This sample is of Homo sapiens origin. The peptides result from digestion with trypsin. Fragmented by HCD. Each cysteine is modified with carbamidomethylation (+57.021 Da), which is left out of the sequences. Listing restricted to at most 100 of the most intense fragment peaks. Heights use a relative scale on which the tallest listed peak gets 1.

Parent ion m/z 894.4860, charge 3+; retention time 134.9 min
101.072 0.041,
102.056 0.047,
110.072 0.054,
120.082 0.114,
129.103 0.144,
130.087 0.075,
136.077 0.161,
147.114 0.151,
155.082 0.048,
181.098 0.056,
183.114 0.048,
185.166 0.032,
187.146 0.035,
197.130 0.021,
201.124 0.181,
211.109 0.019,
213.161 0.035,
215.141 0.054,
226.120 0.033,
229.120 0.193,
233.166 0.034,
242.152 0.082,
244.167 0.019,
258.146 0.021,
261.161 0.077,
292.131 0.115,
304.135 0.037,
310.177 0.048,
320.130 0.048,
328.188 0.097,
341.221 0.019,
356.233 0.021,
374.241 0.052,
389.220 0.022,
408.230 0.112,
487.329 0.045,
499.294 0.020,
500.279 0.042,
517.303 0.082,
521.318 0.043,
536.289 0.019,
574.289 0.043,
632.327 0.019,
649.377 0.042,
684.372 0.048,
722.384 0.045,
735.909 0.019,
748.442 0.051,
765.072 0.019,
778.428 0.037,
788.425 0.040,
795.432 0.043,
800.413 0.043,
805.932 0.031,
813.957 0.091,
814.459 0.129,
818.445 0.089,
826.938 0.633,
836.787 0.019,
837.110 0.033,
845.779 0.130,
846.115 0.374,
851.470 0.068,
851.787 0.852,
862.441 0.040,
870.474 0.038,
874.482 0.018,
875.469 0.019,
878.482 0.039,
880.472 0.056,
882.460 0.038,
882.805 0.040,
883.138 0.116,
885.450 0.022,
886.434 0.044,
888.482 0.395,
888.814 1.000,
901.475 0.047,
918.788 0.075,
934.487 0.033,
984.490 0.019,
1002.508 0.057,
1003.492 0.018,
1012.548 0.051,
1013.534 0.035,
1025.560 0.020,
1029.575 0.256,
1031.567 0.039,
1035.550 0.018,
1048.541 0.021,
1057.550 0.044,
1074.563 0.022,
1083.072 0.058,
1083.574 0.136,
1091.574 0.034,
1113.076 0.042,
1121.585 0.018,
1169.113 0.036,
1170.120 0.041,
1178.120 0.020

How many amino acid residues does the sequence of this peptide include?
Residue count: 22.

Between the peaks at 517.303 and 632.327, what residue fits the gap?
Difference 115.024, in line with aspartate (D) (residue mass 115.027).

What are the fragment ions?
147.114,y1 +K
517.303,y4 +QLE
632.327,y5 +D
788.425,y6 +R
1029.575,y8 +QL
735.909,y12++
813.957,y13++ +R
878.482,y14++ +E
818.445,y20+++
851.470,y21+++ +V
229.120,b2 +EV
328.188,b3 +V
684.372,b11++
826.938,b14++ +VAD
1025.560,b17++ +QLR
1083.072,b18++ +D
129.103,y1-H2O
130.087,y1-NH3
258.146,y2-H2O
499.294,y4-H2O
500.279,y4-NH3
1012.548,y8-NH3
934.487,y15-NH3++
1048.541,y17-NH3++
1169.113,y19-NH3++
211.109,b2-H2O
310.177,b3-H2O
882.460,b15-NH3++
1074.563,b18-NH3++
102.056,a1
201.124,a2
888.482,precursor-H2O+++
888.814,precursor-NH3+++
185.166,int. VL-CO
213.161,int. VL
242.152,int. LQ
341.221,int. VLQ
101.072,Imm-Q
814.459,y13++ 13C
1083.574,b18++ 13C

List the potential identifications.
EVVLQVEEERRVADQLRDQLEK
Probability correct: 0.99